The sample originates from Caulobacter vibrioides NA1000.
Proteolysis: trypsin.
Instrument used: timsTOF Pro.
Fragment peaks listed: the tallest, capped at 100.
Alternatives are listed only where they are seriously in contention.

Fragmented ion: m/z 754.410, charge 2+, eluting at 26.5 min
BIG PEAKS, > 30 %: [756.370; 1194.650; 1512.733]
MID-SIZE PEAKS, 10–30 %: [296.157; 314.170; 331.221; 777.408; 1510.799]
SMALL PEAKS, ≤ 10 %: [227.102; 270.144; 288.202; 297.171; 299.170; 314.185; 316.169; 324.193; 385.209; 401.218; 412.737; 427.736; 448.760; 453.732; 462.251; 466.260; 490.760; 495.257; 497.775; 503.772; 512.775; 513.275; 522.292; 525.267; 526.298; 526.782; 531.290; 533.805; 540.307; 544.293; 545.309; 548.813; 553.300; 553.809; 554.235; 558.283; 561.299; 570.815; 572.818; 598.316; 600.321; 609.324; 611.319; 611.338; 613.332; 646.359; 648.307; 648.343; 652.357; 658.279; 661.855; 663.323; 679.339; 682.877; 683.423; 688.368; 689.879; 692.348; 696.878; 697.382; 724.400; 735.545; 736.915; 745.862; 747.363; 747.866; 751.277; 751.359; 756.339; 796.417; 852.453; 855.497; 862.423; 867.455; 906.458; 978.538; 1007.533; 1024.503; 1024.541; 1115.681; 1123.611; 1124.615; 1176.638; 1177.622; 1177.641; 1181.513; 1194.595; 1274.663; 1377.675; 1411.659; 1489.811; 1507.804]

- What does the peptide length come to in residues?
  Residues: 15.

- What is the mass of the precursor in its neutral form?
  1506.805 Da, which is the difference m/z − 1.00728 multiplied by 2.

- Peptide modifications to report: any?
  No, none to report.

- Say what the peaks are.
  270.144 int(APT) | 296.157 y3-H2O+ | 314.170 y3+ | 385.209 y4+ | 462.251 b9++ | 503.772 b10-H2O++ | 512.775 b10++ | 525.267 int(PGEIQ) | 553.300 b11-H2O++ | 611.319 b6+ | 646.359 b13++ | 688.368 b14-NH3++ | 696.878 b14++ | 697.382 b14++ isotope | 724.400 b7+ | 852.453 b8+ | 1024.541 b10+ | 1123.611 b11+ | 1124.615 b11+ isotope | 1176.638 b12-H2O+ | 1177.622 b12-NH3+ | 1194.650 b12+ | 1274.663 b13-NH3+ | 1507.804 precursor+

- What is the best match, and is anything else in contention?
  QAKPGEIQATVAPTP, probability 99%

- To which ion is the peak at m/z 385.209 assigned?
  The m/z 385.209 peak is y4+, meaning the last 4 residues (APTP), charge 1+.

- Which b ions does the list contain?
  b6, b7, b8, b9, b10, b11, b12, b13 and b14.

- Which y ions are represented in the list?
  y3 and y4.

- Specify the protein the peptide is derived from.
  EamA domain-containing protein (CCNA_03784, A0A0H3CCJ2), residues 283 to 297.